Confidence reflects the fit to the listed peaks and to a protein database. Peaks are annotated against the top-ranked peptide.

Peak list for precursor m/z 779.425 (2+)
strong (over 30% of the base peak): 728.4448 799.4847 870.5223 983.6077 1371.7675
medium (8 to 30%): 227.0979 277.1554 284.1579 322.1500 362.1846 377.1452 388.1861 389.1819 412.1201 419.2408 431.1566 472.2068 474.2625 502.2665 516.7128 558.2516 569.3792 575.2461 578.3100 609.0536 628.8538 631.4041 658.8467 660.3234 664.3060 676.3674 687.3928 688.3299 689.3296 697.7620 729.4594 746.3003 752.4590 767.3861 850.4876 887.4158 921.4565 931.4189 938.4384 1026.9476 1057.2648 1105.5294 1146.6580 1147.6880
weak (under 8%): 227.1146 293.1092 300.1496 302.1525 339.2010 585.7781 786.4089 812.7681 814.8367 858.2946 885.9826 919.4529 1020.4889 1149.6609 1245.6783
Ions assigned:
ion	m/z
y8	870.52
y9	983.61
y7	799.48
y12	1371.77
y6	728.44
int. PQY	389.18
int. PQYL	502.27
int. YL	277.16
y10	1146.66
y3	419.24
y5	631.40
b6	688.33
b5	575.25
Candidate: GEPQYLAAPLVMLR (firm)
PTMs: none
Elemental formula: C71H116N18O19S
Organism: Mus musculus
Precursor neutral mass: 1556.835 Da
Order not shown by the fragments: G1-E2, P3-Q4, L10-V11, M12-R14

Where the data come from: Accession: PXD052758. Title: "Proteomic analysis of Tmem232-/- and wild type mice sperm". Organism: Mus musculus. Experimental condition: material: sperm from caudal epididymis; time: 8 weeks old; multiplexed genotypes: Tmem232 knockout and wild type. Proteins were proteolysed with trypsin. Instrument used: timsTOF Pro. These are deconvoluted peaks, so an ion of higher charge, the precursor included, can appear at its 1+ m/z.